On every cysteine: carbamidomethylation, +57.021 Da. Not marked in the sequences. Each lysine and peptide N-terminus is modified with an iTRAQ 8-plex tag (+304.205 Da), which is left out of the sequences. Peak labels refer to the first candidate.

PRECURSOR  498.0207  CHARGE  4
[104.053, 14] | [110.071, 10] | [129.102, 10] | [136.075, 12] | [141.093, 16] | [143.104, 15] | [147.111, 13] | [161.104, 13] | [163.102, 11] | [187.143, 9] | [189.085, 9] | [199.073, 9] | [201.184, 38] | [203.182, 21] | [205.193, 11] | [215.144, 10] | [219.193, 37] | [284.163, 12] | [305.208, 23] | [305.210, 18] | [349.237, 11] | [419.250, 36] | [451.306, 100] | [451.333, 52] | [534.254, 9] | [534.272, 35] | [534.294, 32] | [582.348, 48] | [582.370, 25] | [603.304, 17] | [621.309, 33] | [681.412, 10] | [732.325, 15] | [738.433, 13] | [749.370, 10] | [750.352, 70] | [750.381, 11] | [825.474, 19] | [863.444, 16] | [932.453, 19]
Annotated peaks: 451.306 [y1]; 750.352 [b4]; 582.348 [y2]; 419.250 [b1]; 534.272 [b2]; 621.309 [b3]; 305.208 [tag ion]; 932.453 [b6-18]; 825.474 [y5]; 603.304 [b3-18]; 863.444 [b5]; 732.325 [b4-18]; 104.053 [immonium M]; 738.433 [y4]; 681.412 [y3]; 189.085 [int(ST)]
Putative peptide: NDSELSTLSGVMK
Match confidence: almost certain, 99%
PTMs: only the fixed ones
Molecular formula: C70[13C]14H145N21[15N]2O29S
Calculated monoisotopic mass: 1988.0710 Da
Error: -8.7 ppm
Intensity explained: 53%
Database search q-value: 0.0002
Residues the ladder does not order: S6-L8

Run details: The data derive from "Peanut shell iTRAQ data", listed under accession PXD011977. The material is from Arachis hypogaea. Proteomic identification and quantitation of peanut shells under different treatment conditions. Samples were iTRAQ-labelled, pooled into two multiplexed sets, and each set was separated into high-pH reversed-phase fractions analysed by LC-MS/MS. Experimental condition: run type: fraction series; material: shell; extract: high-pH reversed-phase peptide fraction; itraq channels: mixed treatment conditions. Digestion: trypsin. The instrument was TripleTOF 5600.